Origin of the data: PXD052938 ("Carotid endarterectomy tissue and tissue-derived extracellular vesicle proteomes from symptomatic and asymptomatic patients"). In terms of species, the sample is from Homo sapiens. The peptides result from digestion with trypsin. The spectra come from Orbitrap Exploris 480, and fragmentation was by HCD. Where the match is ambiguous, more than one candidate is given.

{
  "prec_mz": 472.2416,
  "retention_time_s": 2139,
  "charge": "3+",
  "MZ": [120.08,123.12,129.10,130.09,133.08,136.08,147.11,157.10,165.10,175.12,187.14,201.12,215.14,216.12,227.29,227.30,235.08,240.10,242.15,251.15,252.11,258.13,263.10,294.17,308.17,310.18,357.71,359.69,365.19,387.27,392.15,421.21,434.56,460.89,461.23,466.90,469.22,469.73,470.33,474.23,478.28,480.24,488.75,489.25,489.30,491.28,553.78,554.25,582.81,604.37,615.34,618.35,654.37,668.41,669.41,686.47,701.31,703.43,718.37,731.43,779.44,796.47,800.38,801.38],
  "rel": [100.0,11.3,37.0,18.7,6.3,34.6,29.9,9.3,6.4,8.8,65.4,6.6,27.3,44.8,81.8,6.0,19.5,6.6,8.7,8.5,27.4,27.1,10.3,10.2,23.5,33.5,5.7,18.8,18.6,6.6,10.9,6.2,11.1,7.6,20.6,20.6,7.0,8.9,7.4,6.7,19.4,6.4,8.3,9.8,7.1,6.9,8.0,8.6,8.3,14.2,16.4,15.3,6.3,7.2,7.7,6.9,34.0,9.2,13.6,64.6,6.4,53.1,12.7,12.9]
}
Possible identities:
#1 NHLLHVFDEYK [high]
Modifications: none | Chemical formula: C66H95N17O18 | Calculated monoisotopic mass: 1413.7041 Da | Explained intensity: 42% | Backbone bonds with an ion: 9 of 10 | Precursor neutral mass: 1413.703 Da | Residues whose order the peaks leave open: N1-H2
Labelled peaks:
  120.08 imm. F
  129.10 y1-H2O
  130.09 y1-NH3
  136.08 imm. Y
  147.11 y1
  235.08 b2-NH3
  252.11 b2
  308.17 b5(2+)
  310.18 y2
  357.71 b6(2+)
  365.19 b3
  392.15 FDE internal
  421.21 y3-H2O
  469.22 y7(2+)
  478.28 b4
  480.24 b8-NH3(2+)
  488.75 b8(2+)
  489.25 b8(2+) iso1
  554.25 y4
  615.34 b5
  701.31 y5
  800.38 y6
  801.38 y6 iso1